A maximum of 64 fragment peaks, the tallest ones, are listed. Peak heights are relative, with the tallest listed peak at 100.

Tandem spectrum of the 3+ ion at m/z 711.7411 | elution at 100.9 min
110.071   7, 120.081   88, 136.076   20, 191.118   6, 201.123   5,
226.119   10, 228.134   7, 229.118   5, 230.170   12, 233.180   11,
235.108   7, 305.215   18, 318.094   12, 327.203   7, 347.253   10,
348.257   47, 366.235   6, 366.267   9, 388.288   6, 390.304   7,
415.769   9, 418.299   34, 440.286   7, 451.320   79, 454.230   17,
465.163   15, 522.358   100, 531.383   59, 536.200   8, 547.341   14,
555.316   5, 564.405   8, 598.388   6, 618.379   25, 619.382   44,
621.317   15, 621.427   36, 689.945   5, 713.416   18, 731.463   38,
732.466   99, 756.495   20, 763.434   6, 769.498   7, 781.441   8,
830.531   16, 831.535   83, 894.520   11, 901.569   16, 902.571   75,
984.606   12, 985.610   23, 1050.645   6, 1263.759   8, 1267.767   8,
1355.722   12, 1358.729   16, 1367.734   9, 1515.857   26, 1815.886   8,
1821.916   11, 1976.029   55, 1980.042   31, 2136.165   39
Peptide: [+304.2071]-IEAIVAFSDDFVAK[+304.2071] (prob. 99%)
Chemical formula: C87[13C]14H159N17[15N]4O28; Monoisotopic mass: 2132.2015 Da; Matched intensity: 34%; Protein: Ryanodine receptor 2 (Ryr2, B0LPN4)
Assignments: 451.32: y1, 522.36: y2, 621.43: y3, 418.30: b1, 547.34: b2, 618.38: b3, 731.46: b4, 830.53: b5, 901.57: b6, 390.30: a1, 318.09: int(SDD), 465.16: int(FSDD), 120.08: F immonium, 305.22: whole tag

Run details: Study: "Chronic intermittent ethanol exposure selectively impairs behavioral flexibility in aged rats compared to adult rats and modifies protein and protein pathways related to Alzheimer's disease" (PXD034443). Organism of origin: Rattus norvegicus. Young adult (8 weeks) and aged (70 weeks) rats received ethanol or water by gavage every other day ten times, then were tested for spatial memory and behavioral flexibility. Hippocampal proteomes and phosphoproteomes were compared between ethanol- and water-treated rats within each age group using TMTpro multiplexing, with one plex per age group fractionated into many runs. The sample: material: hippocampus; time: aged (70 weeks old at start); tmt mix: ethanol gavage and water gavage rats; fraction: 8. The protein sample was treated with trypsin for digestion. Data acquired on Q Exactive HF.